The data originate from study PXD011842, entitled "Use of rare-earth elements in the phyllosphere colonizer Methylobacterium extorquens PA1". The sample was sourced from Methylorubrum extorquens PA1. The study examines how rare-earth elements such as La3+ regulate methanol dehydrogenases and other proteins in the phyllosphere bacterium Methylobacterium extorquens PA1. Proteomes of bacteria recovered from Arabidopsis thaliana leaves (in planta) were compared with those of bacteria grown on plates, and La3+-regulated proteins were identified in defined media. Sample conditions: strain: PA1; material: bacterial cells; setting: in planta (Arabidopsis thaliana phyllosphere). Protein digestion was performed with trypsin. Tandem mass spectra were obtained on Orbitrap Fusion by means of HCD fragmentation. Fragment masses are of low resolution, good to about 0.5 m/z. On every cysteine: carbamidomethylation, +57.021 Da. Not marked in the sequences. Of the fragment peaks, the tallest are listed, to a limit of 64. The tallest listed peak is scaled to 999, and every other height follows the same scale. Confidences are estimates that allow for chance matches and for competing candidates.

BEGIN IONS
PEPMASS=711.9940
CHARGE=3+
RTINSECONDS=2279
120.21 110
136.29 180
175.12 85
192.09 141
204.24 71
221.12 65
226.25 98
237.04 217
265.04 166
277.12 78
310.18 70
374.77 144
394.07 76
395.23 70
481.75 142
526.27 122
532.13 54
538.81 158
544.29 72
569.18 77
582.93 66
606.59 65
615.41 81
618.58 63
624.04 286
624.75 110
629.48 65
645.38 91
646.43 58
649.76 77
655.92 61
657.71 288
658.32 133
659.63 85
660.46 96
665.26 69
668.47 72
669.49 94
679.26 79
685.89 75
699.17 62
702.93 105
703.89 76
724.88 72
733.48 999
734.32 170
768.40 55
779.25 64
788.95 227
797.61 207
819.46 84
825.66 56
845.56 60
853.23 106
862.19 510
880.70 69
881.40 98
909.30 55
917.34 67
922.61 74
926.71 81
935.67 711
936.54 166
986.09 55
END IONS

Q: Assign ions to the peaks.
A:
y1: 175.12
y4^2: 310.18
y7^2: 481.75
y11^2: 733.48
y12^2: 797.61
y13^2: 862.19
y14^2: 935.67
y14^3: 624.04
y15^2: 986.09
y15^3: 657.71
b2: 265.04
a2: 237.04
immonium F: 120.21

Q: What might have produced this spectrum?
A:
* YTFEQPKYDVDECRQR (99%)